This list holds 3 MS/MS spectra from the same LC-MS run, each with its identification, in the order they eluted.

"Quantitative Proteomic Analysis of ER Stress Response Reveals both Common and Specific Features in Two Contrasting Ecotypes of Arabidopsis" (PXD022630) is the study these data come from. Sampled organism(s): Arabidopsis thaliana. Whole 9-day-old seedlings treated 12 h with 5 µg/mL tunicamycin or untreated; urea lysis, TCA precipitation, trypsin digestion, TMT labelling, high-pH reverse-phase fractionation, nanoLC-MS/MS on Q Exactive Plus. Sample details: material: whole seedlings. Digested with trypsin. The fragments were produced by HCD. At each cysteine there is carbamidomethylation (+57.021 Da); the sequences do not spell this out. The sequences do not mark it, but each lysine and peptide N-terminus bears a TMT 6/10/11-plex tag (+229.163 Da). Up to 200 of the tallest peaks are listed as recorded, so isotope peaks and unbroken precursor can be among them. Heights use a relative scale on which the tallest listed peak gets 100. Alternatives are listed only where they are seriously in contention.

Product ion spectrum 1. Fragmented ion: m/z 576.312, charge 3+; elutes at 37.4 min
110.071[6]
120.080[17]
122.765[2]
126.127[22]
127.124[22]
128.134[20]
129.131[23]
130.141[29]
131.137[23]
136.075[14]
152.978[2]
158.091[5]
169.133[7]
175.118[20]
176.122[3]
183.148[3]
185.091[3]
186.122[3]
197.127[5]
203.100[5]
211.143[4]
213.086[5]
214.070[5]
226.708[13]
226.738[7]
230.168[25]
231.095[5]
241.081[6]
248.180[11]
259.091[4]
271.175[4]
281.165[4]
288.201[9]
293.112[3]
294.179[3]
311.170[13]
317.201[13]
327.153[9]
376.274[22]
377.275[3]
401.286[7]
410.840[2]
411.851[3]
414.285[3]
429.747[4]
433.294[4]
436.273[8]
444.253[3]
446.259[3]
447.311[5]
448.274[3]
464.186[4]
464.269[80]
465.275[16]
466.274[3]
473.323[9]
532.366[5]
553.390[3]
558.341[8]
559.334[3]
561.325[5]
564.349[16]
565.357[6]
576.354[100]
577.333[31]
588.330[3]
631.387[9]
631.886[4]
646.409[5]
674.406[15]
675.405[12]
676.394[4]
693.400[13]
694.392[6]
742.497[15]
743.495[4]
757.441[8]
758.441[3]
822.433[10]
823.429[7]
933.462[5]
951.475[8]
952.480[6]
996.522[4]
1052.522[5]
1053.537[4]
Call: SFPLTEEEYILR selected as M+1, probability 0.99
Fragment annotation:
imm F 120.08
reporter ion 126.13
reporter ion 127.12
reporter ion 128.13
reporter ion 129.13
reporter ion 130.14
reporter ion 131.14
imm Y 136.08
y1-NH3 158.09
y1 175.12
y1 isotope 176.12
PL-CO internal 183.15
TE-CO internal 203.10
PL internal 211.14
TE-H2O internal 213.09
cleaved tag 230.17
TE internal 231.10
EE-H2O internal 241.08
EE internal 259.09
y2-NH3 271.18
y2 288.20
EY internal 293.11
b1 317.20
y3 401.29
a2 436.27
b2-H2O 446.26
b2 464.27
b2 isotope 465.28
b2 2nd isotope 466.27
b3 561.33
y4 564.35
y4 isotope 565.36
a4 646.41
b4 674.41
b4 isotope 675.41
b5-H2O 757.44
b5-H2O isotope 758.44
y6 822.43
y6 isotope 823.43
y7-H2O 933.46
y7 951.48
y7 isotope 952.48
y8 1052.52
y8 isotope 1053.54

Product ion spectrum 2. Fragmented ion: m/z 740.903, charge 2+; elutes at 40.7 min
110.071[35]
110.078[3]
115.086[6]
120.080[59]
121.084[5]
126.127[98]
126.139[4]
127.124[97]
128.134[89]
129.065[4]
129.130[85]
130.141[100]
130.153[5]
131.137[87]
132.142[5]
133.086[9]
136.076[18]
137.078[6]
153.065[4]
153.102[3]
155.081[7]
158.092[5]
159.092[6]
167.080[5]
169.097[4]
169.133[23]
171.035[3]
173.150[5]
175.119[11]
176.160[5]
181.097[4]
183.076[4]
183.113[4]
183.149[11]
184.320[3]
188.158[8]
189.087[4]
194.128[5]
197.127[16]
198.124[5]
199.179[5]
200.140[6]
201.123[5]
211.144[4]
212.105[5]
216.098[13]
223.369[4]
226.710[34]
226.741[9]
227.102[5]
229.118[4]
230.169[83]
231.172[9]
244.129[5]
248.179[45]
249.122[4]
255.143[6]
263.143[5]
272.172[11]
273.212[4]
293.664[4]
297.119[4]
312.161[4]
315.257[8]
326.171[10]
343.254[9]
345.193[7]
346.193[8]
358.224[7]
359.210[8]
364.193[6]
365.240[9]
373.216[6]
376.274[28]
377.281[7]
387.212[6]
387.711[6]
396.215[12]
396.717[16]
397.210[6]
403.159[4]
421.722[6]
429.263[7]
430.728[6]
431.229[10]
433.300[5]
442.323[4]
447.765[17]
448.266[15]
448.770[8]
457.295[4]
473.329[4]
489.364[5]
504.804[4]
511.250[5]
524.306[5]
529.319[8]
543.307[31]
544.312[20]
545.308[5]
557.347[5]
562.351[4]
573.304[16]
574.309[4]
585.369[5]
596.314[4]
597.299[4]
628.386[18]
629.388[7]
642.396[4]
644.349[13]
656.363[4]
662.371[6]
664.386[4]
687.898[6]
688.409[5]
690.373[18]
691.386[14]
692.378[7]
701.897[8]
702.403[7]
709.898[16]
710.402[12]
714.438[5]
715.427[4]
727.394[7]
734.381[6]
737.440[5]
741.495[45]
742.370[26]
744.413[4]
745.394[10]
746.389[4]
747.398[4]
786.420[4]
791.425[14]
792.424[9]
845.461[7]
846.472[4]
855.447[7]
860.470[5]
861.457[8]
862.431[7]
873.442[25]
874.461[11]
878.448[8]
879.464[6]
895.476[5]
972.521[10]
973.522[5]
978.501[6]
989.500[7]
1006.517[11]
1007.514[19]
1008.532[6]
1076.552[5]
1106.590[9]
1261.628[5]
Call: GAANFTSQVIIM, probability 0.90
Fragment annotation:
imm F 120.08
imm F isotope 121.08
reporter ion 126.13
reporter ion 127.12
reporter ion 128.13
reporter ion 129.13
reporter ion 130.14
reporter ion 131.14
reporter ion isotope 132.14
cleaved tag 230.17
cleaved tag isotope 231.17
y2 263.14
b2 358.22
b3 429.26
b4 543.31
b4 isotope 544.31
b4 2nd isotope 545.31
a5 662.37
b5 690.37
b5 isotope 691.39
b5 2nd isotope 692.38
b6 791.43
b6 isotope 792.42
b7 878.45
b7 isotope 879.46
b8-NH3 989.50
b8 1006.52

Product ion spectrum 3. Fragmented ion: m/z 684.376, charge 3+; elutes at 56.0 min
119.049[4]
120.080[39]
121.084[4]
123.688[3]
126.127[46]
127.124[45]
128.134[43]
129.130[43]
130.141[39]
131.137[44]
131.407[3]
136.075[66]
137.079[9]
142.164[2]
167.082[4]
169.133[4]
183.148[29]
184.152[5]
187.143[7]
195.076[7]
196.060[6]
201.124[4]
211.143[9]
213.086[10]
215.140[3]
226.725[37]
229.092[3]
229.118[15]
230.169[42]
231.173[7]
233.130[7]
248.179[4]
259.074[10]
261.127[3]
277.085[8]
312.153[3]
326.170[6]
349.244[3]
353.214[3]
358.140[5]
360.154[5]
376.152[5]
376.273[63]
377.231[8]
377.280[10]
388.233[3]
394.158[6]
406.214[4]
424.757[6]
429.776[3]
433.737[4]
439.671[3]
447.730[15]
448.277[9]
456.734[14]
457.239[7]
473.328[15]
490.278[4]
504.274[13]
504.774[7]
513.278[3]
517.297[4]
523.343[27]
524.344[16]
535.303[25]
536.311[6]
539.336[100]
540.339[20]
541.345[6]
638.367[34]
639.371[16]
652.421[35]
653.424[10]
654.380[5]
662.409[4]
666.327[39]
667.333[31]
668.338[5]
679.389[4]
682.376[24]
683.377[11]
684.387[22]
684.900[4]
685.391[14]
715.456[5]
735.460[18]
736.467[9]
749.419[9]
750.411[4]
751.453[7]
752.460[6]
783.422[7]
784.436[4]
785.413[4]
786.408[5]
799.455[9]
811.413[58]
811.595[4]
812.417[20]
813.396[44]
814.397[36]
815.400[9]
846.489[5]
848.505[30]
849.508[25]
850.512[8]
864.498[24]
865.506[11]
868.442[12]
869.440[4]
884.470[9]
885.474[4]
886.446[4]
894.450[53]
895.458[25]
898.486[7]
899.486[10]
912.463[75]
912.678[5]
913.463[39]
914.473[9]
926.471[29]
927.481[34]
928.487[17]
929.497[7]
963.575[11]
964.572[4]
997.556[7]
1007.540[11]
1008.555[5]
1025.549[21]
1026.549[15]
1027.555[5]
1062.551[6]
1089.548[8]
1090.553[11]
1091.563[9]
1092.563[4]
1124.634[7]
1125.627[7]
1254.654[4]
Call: GTYDFLYLPIDFK selected as M+1, probability 0.90
Fragment annotation:
imm F 120.08
imm F isotope 121.08
reporter ion 126.13
reporter ion 127.12
reporter ion 128.13
reporter ion 129.13
reporter ion 130.14
reporter ion 131.14
imm Y 136.08
imm Y isotope 137.08
cleaved tag 230.17
cleaved tag isotope 231.17
PID internal 326.17
y1 376.27
y1 isotope 377.28
b2 388.23
y5++ 424.76
y2 523.34
y2 isotope 524.34
y3 638.37
y3 isotope 639.37
b4 666.33
b4 isotope 667.33
b4 2nd isotope 668.34
y10++ 750.41
y4 751.45
y4 isotope 752.46
b5 813.40
b5 isotope 814.40
b5 2nd isotope 815.40
y5 848.51
y5 isotope 849.51
y5 2nd isotope 850.51
a6 898.49
a6 isotope 899.49
b6 926.47
b6 isotope 927.48
b6 2nd isotope 928.49
b6 3rd isotope 929.50
b7 1089.55
b7 isotope 1090.55
b7 2nd isotope 1091.56
b7 3rd isotope 1092.56
y7 1124.63
y7 isotope 1125.63